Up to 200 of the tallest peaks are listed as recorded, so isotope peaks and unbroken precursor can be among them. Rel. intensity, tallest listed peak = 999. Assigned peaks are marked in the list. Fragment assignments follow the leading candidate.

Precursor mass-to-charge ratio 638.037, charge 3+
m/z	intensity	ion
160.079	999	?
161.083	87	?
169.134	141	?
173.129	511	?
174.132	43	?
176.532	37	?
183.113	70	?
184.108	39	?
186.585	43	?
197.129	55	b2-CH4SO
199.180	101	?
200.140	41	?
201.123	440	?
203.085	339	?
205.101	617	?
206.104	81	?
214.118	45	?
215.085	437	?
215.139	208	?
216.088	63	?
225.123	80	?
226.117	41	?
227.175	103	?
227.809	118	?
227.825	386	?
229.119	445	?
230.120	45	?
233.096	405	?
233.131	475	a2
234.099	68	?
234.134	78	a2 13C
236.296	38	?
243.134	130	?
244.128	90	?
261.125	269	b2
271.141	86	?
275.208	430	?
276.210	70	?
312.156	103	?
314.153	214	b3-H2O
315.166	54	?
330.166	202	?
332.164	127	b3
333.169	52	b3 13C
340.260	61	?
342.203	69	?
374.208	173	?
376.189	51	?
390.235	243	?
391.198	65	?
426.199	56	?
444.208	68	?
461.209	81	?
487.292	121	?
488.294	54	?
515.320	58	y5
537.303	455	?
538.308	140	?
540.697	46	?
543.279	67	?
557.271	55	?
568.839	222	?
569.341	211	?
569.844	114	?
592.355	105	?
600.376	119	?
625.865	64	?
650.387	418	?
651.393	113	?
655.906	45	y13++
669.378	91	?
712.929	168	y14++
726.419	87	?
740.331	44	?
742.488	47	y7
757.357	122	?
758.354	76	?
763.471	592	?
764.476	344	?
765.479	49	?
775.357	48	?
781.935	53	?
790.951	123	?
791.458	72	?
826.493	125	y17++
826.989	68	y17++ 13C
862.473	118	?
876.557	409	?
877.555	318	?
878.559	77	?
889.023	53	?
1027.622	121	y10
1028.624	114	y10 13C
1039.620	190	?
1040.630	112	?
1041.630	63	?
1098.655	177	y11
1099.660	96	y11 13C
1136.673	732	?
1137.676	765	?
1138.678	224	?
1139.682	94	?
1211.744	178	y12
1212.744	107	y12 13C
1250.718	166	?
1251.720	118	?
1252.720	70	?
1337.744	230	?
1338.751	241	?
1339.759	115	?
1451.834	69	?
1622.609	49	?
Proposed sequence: M[Oxidation]IAGVNVLADAVKVTLGPK [highly likely]
Modifications: oxidation on M1 | Calculated mass: 1911.0863 Da | Explained intensity: 14% | Backbone bonds with an ion: 9 of 18 | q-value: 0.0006 | Neutral mass: 1911.089 Da
Further peaks fit a co-eluting peptide: MTVELSNPYILLFDKK/3 at m/z 637.68, with 233.096 is b2, 275.208 is y2, 390.235 is y3, 461.209 is b4, 537.303 is y4, 650.387 is y5, 763.471 is y6, 876.557 is y7, 1039.620 is y8, 1136.673 is y9, 1250.718 is y10, 1337.744 is y11

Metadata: The digesting enzyme was trypsin. MS/MS acquired on Orbitrap Exploris 240.